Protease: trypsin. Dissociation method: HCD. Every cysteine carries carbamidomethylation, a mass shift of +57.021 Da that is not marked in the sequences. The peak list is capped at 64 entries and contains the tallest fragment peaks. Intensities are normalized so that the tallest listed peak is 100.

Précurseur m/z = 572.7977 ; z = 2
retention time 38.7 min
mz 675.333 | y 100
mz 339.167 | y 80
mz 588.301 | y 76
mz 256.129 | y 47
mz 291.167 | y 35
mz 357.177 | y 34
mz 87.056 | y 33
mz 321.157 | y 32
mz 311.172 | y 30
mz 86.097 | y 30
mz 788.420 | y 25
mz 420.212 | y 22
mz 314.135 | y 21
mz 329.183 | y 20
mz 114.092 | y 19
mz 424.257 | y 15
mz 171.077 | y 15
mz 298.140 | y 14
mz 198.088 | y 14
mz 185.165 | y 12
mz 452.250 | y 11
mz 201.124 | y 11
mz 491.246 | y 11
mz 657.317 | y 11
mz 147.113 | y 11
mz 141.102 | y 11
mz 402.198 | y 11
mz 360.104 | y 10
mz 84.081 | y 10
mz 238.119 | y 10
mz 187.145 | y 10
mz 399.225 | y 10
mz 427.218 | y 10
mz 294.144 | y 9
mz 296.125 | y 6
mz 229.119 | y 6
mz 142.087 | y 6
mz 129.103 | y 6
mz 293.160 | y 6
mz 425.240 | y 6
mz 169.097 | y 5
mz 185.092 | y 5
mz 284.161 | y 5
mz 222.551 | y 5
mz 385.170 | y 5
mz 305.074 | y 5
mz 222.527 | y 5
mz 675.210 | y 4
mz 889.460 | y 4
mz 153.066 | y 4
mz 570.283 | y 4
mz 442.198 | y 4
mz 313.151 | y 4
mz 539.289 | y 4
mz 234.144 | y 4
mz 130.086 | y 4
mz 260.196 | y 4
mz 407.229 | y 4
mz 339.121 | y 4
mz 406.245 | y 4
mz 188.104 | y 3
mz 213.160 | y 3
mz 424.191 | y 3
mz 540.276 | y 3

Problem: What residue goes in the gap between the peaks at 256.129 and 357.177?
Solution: Measured gap 101.048 versus residue mass 101.048: a match to threonine (T).

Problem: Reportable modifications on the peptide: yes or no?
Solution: Yep: formylation on the N-terminus.

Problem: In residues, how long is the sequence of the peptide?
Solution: Its length is 11 residues.

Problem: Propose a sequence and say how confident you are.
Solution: (fo)-LNTLSPAEGSK, 0.90

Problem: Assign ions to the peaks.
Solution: y(1) = 147.113; y(2) = 234.144; y(3) = 291.167; y(4) = 420.212; y(5) = 491.246; y(6) = 588.301; y(7) = 675.333; y(8) = 788.420; y(9) = 889.460; b(1) = 142.087; b(2) = 256.129; b(3) = 357.177; y(1)-H2O = 129.103; y(1)-NH3 = 130.086; y(4)-H2O = 402.198; y(6)-H2O = 570.283; y(7)-H2O = 657.317; b(2)-H2O = 238.119; b(3)-H2O = 339.167; b(4)-H2O = 452.250; b(5)-H2O = 539.289; a(1) = 114.092; a(3) = 329.183; int. PA-CO = 141.102; int. PA = 169.097; int. SP = 185.092; int. LS = 201.124; int. PAE = 298.140; int. SPAE = 385.170; int. TLSP = 399.225; immonium K-NH3 = 84.081; immonium L/I = 86.097; immonium N = 87.056

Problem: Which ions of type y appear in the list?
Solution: y1, y2, y3, y4, y5, y6, y7, y8 and y9.

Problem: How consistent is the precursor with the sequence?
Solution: Error +3.2 ppm vs. calculated m/z 572.7959.